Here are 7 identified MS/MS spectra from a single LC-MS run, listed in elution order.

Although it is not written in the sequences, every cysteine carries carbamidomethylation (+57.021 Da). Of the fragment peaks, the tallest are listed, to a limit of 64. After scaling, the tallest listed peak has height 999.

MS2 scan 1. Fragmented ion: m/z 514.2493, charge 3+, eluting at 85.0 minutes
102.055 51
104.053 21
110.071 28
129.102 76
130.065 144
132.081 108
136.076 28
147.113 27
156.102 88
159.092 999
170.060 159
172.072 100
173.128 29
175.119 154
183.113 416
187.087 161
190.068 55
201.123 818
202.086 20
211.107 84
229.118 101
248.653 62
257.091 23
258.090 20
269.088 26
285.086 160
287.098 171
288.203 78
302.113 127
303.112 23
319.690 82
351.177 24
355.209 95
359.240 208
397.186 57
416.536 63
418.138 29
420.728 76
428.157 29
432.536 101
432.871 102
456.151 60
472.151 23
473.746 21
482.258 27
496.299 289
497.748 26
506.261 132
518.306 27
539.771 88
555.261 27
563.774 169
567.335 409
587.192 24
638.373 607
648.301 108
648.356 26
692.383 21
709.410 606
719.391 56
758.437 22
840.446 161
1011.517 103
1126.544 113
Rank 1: EVWDGNMAAAHALR (prob. 99%)
PTMs: none; Share of listed intensity explained: 74%; Cleavages seen: 11 of 13; Precursor neutral mass: 1539.726 Da; Residues the ladder does not order: E1-V2, G5-N6
Fragment assignments: 102.055 a_1, 104.053 imm M, 110.071 imm H, 159.092 imm W, 172.072 int. GN, 175.119 y_1, 201.123 a_2, 211.107 b_2-H2O, 229.118 b_2, 248.653 y_4^2, 287.098 int. DGN, 288.203 y_2, 302.113 int. WD, 303.112 int. GNM, 319.690 y_6^2, 351.177 int. AAAH, 355.209 y_7^2, 359.240 y_3, 397.186 b_3-H2O, 418.138 int. DGNM, 420.728 y_8^2, 496.299 y_4, 497.748 y_10-NH3^2, 506.261 y_10^2, 555.261 y_11-NH3^2, 563.774 y_11^2, 567.335 y_5, 638.373 y_6, 648.301 y_12-NH3^2, 692.383 y_7-NH3, 709.410 y_7, 840.446 y_8, 1011.517 y_10, 1126.544 y_11

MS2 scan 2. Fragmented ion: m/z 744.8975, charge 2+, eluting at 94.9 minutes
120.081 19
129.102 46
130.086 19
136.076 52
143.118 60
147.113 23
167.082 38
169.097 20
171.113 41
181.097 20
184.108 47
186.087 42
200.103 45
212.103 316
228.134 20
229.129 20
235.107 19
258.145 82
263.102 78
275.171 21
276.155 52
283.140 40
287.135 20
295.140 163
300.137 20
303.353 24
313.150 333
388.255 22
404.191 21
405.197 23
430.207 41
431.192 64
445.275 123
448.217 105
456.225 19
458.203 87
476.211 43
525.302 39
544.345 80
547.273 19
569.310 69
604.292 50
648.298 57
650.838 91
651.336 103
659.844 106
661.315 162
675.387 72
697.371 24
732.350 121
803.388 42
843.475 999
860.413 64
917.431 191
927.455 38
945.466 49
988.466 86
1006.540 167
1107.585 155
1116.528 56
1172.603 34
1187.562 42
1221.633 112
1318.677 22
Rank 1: VAPNTYPAMVGLQK (prob. 99%)
PTMs: none; Share of listed intensity explained: 66%; Cleavages seen: 11 of 13; Precursor neutral mass: 1487.780 Da; Residues the ladder does not order: V1-A2, P7-A8
Fragment assignments: 129.102 y_1-H2O, 130.086 y_1-NH3, 136.076 imm Y, 143.118 a_2, 147.113 y_1, 169.097 int. AP, 171.113 b_2, 184.108 int. PN-CO, 212.103 int. PN, 258.145 y_2-NH3, 275.171 y_2, 283.140 int. APN, 295.140 int. PNT-H2O, 300.137 int. PAM, 313.150 int. PNT, 388.255 y_3, 445.275 y_4, 456.225 int. PAMVG, 476.211 int. PNTY, 544.345 y_5, 569.310 int. PAMVGL, 650.838 y_12-H2O^2, 651.336 y_12-NH3^2, 659.844 y_12^2, 675.387 y_6, 843.475 y_8, 1006.540 y_9, 1107.585 y_10, 1221.633 y_11, 1318.677 y_12

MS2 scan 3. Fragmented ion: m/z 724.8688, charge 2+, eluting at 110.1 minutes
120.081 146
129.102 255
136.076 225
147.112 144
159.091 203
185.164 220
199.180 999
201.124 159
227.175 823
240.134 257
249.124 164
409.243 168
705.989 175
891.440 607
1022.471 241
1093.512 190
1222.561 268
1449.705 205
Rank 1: LLEAMSDDLNISK (prob. 90%)
PTMs: none; Share of listed intensity explained: 71%; Cleavages seen: 5 of 12; Precursor neutral mass: 1447.723 Da; Residues the ladder does not order: S6-S12
Fragment assignments: 129.102 y_1-H2O, 147.112 y_1, 199.180 a_2, 201.124 int. IS, 227.175 b_2, 409.243 b_4-H2O, 891.440 y_8, 1022.471 y_9, 1093.512 y_10, 1222.561 y_11

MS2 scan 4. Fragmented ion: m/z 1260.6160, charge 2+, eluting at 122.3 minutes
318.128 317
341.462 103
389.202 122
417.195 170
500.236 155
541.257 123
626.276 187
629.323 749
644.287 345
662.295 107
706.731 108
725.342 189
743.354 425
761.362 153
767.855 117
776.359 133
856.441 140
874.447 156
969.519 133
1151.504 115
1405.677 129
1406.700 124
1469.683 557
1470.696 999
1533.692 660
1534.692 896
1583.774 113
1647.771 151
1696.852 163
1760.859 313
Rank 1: TTDVTGSVILPEGVEM(+15.99)VM(+15.99)PGDNVK (prob. 90%)
PTMs: oxidation on M16 and oxidation on M18; Share of listed intensity explained: 65%; Cleavages seen: 9 of 23; Precursor neutral mass: 2519.217 Da; Residues the ladder does not order: T1-D3, T5-S7, P11-V14, E15-V17, P19-K24
Fragment assignments: 318.128 b_3, 389.202 a_4, 417.195 b_4, 500.236 b_5-H2O, 629.323 y_6, 644.287 b_7-H2O, 662.295 b_7, 743.354 b_8-H2O, 761.362 b_8, 776.359 y_7, 856.441 b_9-H2O, 874.447 b_9, 969.519 b_10-H2O, 1151.504 y_10, 1469.683 y_14-CH4SO, 1533.692 y_14, 1534.692 y_14 M+1

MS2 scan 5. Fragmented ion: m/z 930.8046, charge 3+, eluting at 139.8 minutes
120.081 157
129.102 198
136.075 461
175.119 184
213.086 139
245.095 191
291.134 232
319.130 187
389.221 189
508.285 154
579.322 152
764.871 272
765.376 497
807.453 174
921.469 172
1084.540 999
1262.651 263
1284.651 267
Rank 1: VGM(+15.99)IFQKPTPFPM(+15.99)SIYDNIAYGLR (prob. 90%)
PTMs: oxidation on M3 and oxidation on M13; Share of listed intensity explained: 81%; Cleavages seen: 7 of 23; Precursor neutral mass: 2789.392 Da; Residues the ladder does not order: V1-F11, P12-M13, S14-I15, D17-I19, Y21-L23
Fragment assignments: 120.081 imm F, 129.102 a_2, 136.075 imm Y, 175.119 y_1, 245.095 int. PM(+15.99), 508.285 y_4, 579.322 y_5, 764.871 y_13^2, 765.376 y_13^2 M+1, 921.469 y_8, 1084.540 y_9, 1262.651 b_11, 1284.651 y_11

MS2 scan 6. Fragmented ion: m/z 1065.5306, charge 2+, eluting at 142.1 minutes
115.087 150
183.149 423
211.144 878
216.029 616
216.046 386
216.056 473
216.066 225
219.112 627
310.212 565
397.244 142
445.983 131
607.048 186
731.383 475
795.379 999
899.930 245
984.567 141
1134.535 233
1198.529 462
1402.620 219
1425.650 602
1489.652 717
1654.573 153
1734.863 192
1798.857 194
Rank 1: AFIPLVSGFGCSVPAYM(+15.99)AAR (prob. 90%)
PTMs: oxidation on M17; Share of listed intensity explained: 60%; Cleavages seen: 6 of 19; Precursor neutral mass: 2129.047 Da; Residues the ladder does not order: A1-F2, P4-V6, G8-F9, G10-V13, P14-R20
Fragment assignments: 219.112 b_2, 310.212 int. PLV, 397.244 int. PLVS, 731.383 y_7-CH4SO, 795.379 y_7, 899.930 y_17^2, 1134.535 y_11-CH4SO, 1198.529 y_11, 1402.620 y_13, 1425.650 y_14-CH4SO, 1489.652 y_14, 1734.863 y_17-CH4SO, 1798.857 y_17

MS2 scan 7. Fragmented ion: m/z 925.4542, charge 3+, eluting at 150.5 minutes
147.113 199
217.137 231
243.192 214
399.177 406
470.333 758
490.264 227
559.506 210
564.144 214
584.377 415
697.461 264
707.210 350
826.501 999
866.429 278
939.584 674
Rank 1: FASALYNVYMDNDAEMIEINPLIK (prob. 90%)
PTMs: none; Share of listed intensity explained: 65%; Cleavages seen: 7 of 23; Precursor neutral mass: 2773.341 Da; Residues the ladder does not order: F1-L5, Y6-M16, P21-I23
Fragment assignments: 147.113 y_1, 470.333 y_4, 490.264 b_5, 584.377 y_5, 697.461 y_6, 826.501 y_7, 939.584 y_8

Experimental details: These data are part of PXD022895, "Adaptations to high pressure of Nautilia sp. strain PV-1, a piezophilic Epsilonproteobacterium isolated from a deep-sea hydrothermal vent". Source organism: Nautilia sp. PV-1. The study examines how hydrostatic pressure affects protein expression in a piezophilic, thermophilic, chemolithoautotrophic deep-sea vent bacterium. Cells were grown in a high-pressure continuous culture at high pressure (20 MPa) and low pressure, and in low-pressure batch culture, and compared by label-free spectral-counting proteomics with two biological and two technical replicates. Cells lysed in Laemmli buffer with sonication and urea, SDS-PAGE gel bands trypsin-digested, peptides desalted on a precolumn and separated on a 75 µm nano column; label-free spectral counting on Q Exactive HF with nanoelectrospray. Sample details: strain: PV-1; material: cells; genome: NZ_CP026530. Protein digestion was performed with trypsin. The instrument used was Q Exactive HF.